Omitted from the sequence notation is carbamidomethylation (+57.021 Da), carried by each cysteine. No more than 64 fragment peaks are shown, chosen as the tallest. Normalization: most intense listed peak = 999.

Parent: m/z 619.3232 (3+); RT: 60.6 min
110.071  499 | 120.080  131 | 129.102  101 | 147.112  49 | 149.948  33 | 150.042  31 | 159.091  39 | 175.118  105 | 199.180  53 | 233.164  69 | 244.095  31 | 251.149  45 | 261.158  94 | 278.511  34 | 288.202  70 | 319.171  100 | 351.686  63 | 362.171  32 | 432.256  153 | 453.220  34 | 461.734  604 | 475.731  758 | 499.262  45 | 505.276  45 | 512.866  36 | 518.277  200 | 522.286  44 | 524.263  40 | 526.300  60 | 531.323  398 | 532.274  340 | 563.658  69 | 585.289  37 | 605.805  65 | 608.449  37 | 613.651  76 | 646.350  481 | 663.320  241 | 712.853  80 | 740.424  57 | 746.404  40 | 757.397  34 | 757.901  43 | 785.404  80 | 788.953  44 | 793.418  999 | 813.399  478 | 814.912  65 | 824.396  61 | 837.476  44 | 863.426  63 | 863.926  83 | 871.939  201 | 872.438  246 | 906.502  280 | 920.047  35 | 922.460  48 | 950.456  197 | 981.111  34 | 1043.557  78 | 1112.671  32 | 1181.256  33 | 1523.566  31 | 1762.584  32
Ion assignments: y1 +R (175.118); y3 +GS (319.171); y4 +I (432.256); y5 +V (531.323); y6 +D (646.350); y7 +F (793.418); y8 +L (906.502); y9 +H (1043.557); y9^2 (522.286); y12^2 +RWQ (757.397); y13^2 +D (814.912); y14^2 +N (871.939); b4 (499.262); b6 +WQ (813.399); b7 +H (950.456); b7^2 (475.731); b8^2 +L (532.274); b9^2 +F (605.805); b10^2 +D (663.320); b11^2 +V (712.853); y14-17^2 (863.426); a6 (785.404); a7 (922.460); prec-17^3 (613.651); LF-28 internal (233.164); HL internal (251.149); LF internal (261.158); FDV internal (362.171); Imm-H (110.071); Imm-F (120.080); Imm-W (159.091); y12^2+i (757.901); y14-17^2+i (863.926); y14^2+i (872.438)
Call: INDRWQHLFDVIGSR
Estimated confidence: confident, 99%
Runners-up: none found
Chemical formula: C83H126N26O23
Mass error: -0.6 ppm
Intensity explained: 76%
Cleavages seen: 12 of 14
Neutral mass: 1854.948 Da
Residues the ladder does not order: W5-Q6, G13-S14

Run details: The sample was obtained from Homo sapiens. Sample conditions: clinical group: histologically normal; time: fetal; material: brain; extract: SDS-PAGE gel protein fractionation; method: gel fractionation, LTQ Orbitrap Velos; fraction: 05. Digestion enzyme: trypsin. Ion dissociation was performed by HCD.